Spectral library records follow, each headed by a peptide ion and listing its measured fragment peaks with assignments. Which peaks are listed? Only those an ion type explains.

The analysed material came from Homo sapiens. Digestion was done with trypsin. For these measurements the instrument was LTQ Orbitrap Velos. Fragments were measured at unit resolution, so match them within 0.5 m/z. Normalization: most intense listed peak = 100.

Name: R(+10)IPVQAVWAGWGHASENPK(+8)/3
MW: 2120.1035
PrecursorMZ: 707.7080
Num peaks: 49
234.2 5 y2-H2O
248.2 3 y4 2+
252.1 13 y2
366.2 11 y3
395.8 30 y7 2+
424.3 24 y8 2+
476.3 10 b4
480.9 41 b8 2+
495.3 10 y4
516.4 32 b9 2+
544.9 20 b10 2+
545.9 47 y10 2+
581.4 41 y11 2+
582.3 40 y5
653.3 51 y6
674.4 52 y12 2+
675.4 56 b6
770.6 49 b14 2+
774.4 100 b7
775.5 46 b7 isotope
790.4 46 y7
791.4 20 y7 isotope
823.5 18 y15 2+
847.4 81 y8
848.4 32 y8 isotope
869.5 15 b16-H2O 2+
878.6 47 b16 2+
921.6 21 y17 2+
935.3 66 b17 2+
960.5 30 b8
1031.5 33 b9
1032.5 22 b9 isotope
1033.4 31 y9
1034.5 16 y9 isotope
1088.5 43 b10
1089.5 33 b10 isotope
1090.4 72 y10
1091.4 39 y10 isotope
1161.4 32 y11
1162.5 19 y11 isotope
1274.6 15 b11
1275.7 7 b11 isotope
1329.5 3 y12-H2O
1330.5 3 y12-NH3
1331.6 15 b12
1332.7 11 b12 isotope
1347.5 17 y12
1348.5 11 y12 isotope
1446.5 2 y13
Match confidence: confident